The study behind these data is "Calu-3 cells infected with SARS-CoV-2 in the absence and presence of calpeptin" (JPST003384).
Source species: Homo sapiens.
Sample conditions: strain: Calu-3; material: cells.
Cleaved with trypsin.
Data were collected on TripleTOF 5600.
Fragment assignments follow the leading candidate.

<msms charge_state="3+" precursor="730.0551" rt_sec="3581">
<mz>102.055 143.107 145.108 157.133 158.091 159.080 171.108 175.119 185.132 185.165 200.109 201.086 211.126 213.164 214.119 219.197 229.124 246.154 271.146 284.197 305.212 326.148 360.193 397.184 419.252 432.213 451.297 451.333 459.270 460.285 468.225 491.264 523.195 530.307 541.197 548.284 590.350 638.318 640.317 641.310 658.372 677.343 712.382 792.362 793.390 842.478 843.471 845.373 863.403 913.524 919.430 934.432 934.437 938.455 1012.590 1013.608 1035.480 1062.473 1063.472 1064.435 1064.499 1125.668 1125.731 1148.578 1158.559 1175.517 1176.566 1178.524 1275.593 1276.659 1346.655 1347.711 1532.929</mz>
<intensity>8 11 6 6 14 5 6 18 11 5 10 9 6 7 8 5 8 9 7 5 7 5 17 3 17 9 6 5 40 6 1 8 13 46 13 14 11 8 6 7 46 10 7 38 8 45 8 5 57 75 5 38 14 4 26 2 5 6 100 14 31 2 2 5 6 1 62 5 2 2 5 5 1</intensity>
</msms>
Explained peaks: {"imm(E)": 102.055, "y1-NH3": 158.091, "y1": 175.119, "int(AE)": 201.086, "int(VN)": 214.119, "y2": 246.154, "int(LVA)": 284.197, "intact tag": 305.212, "y3": 360.193, "b1": 419.252, "y4": 459.270, "y5": 530.307, "y6": 658.372, "b3": 677.343, "y7-NH3": 712.382, "b4": 792.362, "y8": 842.478, "b5": 863.403, "y9": 913.524, "b6": 934.437, "y10": 1012.590, "a7": 1035.480, "b7": 1063.472, "y11": 1125.668, "b8-H2O": 1158.559, "b8": 1176.566, "b10": 1346.655}
Best match: [+304.2054]-NEEDAAELVALAQAVNAR, confident
Modified residues: an iTRAQ 8-plex tag on the N-terminus | Monoisotopic mass: 2187.1438 Da | Precursor mass error: -0.2 ppm | Bonds covered: 15 of 17 | Protein match: Ubiquitin-like modifier-activating enzyme 1 (UBA1, P22314) | Taxon: Homo sapiens | Observed mass: 2187.143 Da | Stretches of unproven order: L11-A12